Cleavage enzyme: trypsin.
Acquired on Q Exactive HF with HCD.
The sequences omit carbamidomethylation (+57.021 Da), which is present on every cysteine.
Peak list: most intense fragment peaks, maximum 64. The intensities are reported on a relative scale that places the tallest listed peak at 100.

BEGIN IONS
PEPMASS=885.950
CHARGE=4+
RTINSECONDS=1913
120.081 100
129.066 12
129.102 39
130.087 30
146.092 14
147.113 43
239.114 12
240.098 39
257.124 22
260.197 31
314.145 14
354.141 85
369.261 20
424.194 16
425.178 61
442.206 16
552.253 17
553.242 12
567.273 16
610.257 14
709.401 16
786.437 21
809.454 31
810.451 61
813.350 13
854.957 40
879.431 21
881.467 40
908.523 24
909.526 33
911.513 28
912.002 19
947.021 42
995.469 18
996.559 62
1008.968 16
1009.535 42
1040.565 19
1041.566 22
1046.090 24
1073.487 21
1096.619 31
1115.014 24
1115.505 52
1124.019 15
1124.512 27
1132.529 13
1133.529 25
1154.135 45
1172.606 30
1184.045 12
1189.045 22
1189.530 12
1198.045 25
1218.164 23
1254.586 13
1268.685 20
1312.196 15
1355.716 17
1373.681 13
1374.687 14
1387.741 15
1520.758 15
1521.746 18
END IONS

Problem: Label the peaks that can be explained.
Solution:
mz,ion
120.081,immonium F
129.066,int GA
129.102,y1-H2O
130.087,y1-NH3
147.113,y1
239.114,b2-H2O
240.098,b2-NH3
257.124,b2
314.145,int QNA
354.141,b3-NH3
424.194,b4-H2O
425.178,b4-NH3
442.206,b4
552.253,b5-H2O
553.242,b5-NH3
610.257,b6-NH3
709.401,y6
786.437,y15 2+
810.451,y7
854.957,y16 2+
911.513,y17 2+
947.021,y18 2+
996.559,y19 2+
1009.535,y10
1046.090,y20 2+
1096.619,y21 2+
1154.135,y22 2+
1172.606,y11
1218.164,y23 2+
1268.685,y24 2+
1312.196,y25 2+
1355.716,y26 2+
1387.741,y13

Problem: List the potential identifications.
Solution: QQNAQGGFSSTQDTVVALHALSKYGAATFTRTGK [0.99]

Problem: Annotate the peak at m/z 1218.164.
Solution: The signal at m/z 1218.164 is annotated y23 2+: the last 23 residues (QDTVVALHALSKYGAATFTRTGK), charge 2+.

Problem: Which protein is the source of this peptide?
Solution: Alpha-2-macroglobulin (A2M, P01023), residues 1241 to 1274.